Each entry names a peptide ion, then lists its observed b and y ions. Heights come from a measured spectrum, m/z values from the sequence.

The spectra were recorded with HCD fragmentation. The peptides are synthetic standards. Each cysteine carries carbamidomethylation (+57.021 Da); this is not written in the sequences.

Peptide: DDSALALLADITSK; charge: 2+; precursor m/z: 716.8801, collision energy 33
931.546 / 1.000 "y9"
860.509 / 0.774 "y8"
747.425 / 0.644 "y7"
634.341 / 0.614 "y6"
389.130 / 0.402 "b4"
1044.630 / 0.402 "y10"
318.093 / 0.294 "b3"
335.193 / 0.273 "y3"
573.251 / 0.270 "b6"
563.304 / 0.231 "y5"
231.061 / 0.229 "b2"
502.214 / 0.173 "b5"
234.145 / 0.163 "y2"
448.277 / 0.158 "y4"
147.113 / 0.096 "y1"
1115.667 / 0.095 "y11"
686.336 / 0.080 "b7"

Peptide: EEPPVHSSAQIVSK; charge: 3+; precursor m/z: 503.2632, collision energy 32
234.145 / 1.000 "y2"
531.746 / 0.928 "b10(2+)"
147.113 / 0.843 "y1"
819.457 / 0.712 "y8"
356.145 / 0.516 "b3"
478.762 / 0.451 "y9(2+)"
576.822 / 0.437 "y11(2+)"
732.425 / 0.309 "y7"
333.213 / 0.298 "y3"
552.266 / 0.282 "b5"
345.166 / 0.252 "b6(2+)"
1062.485 / 0.225 "b10"
588.288 / 0.214 "b11(2+)"
388.682 / 0.180 "b7(2+)"
645.393 / 0.170 "y6"
467.717 / 0.169 "b9(2+)"
453.198 / 0.151 "b4"
259.092 / 0.151 "b2"

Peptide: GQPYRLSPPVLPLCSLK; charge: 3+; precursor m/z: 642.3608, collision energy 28
870.497 / 1.000 "y15(2+)"
717.396 / 0.514 "y6"
562.331 / 0.246 "y10(2+)"
186.087 / 0.242 "b2"
802.421 / 0.171 "b7"
830.480 / 0.140 "y7"
359.202 / 0.136 "y6(2+)"
1026.602 / 0.103 "y9"
498.767 / 0.089 "b9(2+)"
548.301 / 0.075 "b10(2+)"
1095.595 / 0.073 "b10"
604.843 / 0.050 "b11(2+)"
450.240 / 0.050 "b8(2+)"
929.549 / 0.042 "y8"
1123.654 / 0.040 "y10"
415.744 / 0.035 "y7(2+)"
507.260 / 0.033 "y4"
1208.679 / 0.029 "b11"
620.344 / 0.024 "y5"
513.804 / 0.024 "y9(2+)"
821.971 / 0.019 "y14(2+)"
347.229 / 0.018 "y3"
147.113 / 0.017 "y1"
358.198 / 0.014 "b6(2+)"
715.389 / 0.014 "b6"
602.305 / 0.011 "b5"
401.714 / 0.011 "b7(2+)"
283.140 / 0.011 "b3"
1210.686 / 0.006 "y11"
605.847 / 0.006 "y11(2+)"
260.197 / 0.005 "y2"
899.473 / 0.004 "b8"
740.439 / 0.004 "y13(2+)"

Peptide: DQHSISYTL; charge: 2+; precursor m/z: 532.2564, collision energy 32
233.150 / 1.000 "y2"
132.102 / 0.876 "y1"
668.300 / 0.595 "b6"
468.184 / 0.568 "b4"
381.152 / 0.496 "b3"
581.268 / 0.364 "b5"
831.363 / 0.207 "b7"
466.709 / 0.096 "b8(2+)"
932.411 / 0.094 "b8"
244.093 / 0.059 "b2"
334.654 / 0.042 "b6(2+)"
396.213 / 0.016 "y3"

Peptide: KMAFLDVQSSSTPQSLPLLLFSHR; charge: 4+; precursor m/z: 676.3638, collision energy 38
982.583 / 1.000 "y8"
706.359 / 0.424 "b6"
546.278 / 0.295 "y4"
175.119 / 0.270 "y1"
659.362 / 0.268 "y5"
1182.699 / 0.227 "y10"
805.428 / 0.197 "b7"
399.210 / 0.182 "y3"
772.446 / 0.175 "y6"
704.409 / 0.174 "y12(2+)"
591.332 / 0.142 "b5"
1095.667 / 0.101 "y9"
478.248 / 0.090 "b4"
885.531 / 0.081 "y7"
1407.811 / 0.080 "y12"
491.795 / 0.067 "y8(2+)"
331.180 / 0.064 "b3"
403.217 / 0.033 "b7(2+)"